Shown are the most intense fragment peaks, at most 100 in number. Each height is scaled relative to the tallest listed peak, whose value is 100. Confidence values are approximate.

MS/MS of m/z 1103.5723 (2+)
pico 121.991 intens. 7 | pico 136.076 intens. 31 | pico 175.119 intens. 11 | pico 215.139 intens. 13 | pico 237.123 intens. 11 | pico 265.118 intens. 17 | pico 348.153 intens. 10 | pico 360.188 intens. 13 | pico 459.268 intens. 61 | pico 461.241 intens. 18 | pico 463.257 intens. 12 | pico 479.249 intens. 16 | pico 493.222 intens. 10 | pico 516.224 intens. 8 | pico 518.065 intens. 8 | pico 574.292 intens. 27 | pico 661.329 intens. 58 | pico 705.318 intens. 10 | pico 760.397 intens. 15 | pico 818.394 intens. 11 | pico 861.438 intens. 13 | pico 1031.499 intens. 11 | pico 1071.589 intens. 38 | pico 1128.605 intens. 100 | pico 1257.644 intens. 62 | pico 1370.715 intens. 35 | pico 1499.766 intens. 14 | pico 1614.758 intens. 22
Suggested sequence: LTYTLDEIEGPLTVSN[Deamidated]GNLR
Chance of being right: 0.99
PTMs: deamidation on N16
Formula: C96H156N24O35
Calculated mass: 2205.1165 Da
Mass error: +6.1 ppm
Share of listed intensity explained: 85%
Backbone bonds with an ion: 13 of 19
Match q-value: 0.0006
Observed mass: 2205.130 Da
Order not shown by the fragments: L1-T2, Y3-T4, L5-D6, P11-L12, G17-L19
Fragment ions: 175.12 (y1), 459.27 (y4), 574.29 (y5), 661.33 (y6), 760.40 (y7), 861.44 (y8), 1071.59 (y10), 1128.61 (y11), 1257.64 (y12), 1370.72 (y13), 1499.77 (y14), 215.14 (b2), 479.25 (b4), 360.19 (b3-18), 461.24 (b4-18), 818.39 (b7-18), 237.12 (internal TY-28), 265.12 (internal TY), 136.08 (imm Y)

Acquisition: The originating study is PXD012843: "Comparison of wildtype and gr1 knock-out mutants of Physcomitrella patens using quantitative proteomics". Derived from Physcomitrium patens. Experimental condition: material: protonema; treatment: high light; time: 1 h; mixed genotypes: wild type background (plastid roGFP2 sensor line) and gr1 knockout. The digest was prepared with trypsin. Run on Q Exactive, fragmented with HCD.